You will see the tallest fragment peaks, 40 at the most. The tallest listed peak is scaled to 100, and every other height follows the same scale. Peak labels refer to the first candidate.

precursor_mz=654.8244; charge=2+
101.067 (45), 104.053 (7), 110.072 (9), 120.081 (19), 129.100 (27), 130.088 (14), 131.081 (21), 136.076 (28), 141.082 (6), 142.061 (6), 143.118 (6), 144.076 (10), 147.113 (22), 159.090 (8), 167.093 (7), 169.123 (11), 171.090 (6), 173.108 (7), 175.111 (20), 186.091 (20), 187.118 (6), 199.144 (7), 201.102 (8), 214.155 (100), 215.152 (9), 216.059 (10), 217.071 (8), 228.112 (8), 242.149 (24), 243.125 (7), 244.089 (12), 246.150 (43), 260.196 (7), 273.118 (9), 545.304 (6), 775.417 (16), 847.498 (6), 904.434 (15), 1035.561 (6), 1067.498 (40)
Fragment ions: y5 at 545.304 | y8 +ETE at 904.434 | y9 +Y at 1067.498 | b2 +(+57.02)-AL at 242.149 | a2 at 214.155 | imm(Y) at 136.076
Suggested sequence: (+57.02)-ALYETELADAR
Match probability: 0.35
Other possibilities: something else, 0.65
Measured neutral mass: 1307.634 Da

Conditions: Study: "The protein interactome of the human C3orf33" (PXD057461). This one is from Homo sapiens. Recorded for this sample: strain: U2OS; material: cells; genotype: stable expression of 3xFlag-tagged C3orf33; treatment: anti-Flag affinity purification; medium: DMEM high glucose with 10% FBS; extract: anti-Flag bead eluate (3xFlag peptide competition). Proteolytic enzyme: trypsin. The mass spectrometer was Q Exactive.